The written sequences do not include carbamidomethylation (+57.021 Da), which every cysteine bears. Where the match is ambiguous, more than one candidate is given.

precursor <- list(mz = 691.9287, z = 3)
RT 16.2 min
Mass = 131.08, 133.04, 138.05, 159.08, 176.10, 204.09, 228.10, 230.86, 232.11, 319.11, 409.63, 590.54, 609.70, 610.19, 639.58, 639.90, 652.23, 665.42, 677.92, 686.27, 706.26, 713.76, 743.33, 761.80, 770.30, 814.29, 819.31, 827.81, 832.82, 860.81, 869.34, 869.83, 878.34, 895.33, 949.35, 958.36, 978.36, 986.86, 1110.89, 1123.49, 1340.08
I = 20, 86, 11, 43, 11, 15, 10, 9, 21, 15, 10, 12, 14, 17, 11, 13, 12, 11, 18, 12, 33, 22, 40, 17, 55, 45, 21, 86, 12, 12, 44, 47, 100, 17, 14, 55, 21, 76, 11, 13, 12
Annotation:
743.33: y7
713.76: y12^2
770.30: y13^2
827.81: y14^2
878.34: y15^2
958.36: y16^2
986.86: y17^2
159.08: b2
319.11: b3
761.80: y13-17^2
869.34: y15-18^2
869.83: y15-17^2
949.35: y16-18^2
978.36: y17-17^2
131.08: a2
133.04: imm C(cam)
Assignment: TGCTDINECEIGAHNCGK and a calcium ion in place of two protons (+37.947 Da), position not fixed by the fragments, low, 40%
Precursor neutral mass: 2072.764 Da

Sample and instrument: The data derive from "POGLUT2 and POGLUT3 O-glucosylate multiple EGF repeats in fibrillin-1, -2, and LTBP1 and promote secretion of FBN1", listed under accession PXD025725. The origin of the sample is Homo sapiens. Sample conditions: strain: primary dermal fibroblasts; material: FBN1 immunoprecipitated from conditioned medium; protein: endogenous full-length FBN1. Enzyme used for proteolysis: trypsin. Run on Q Exactive, fragmented with HCD.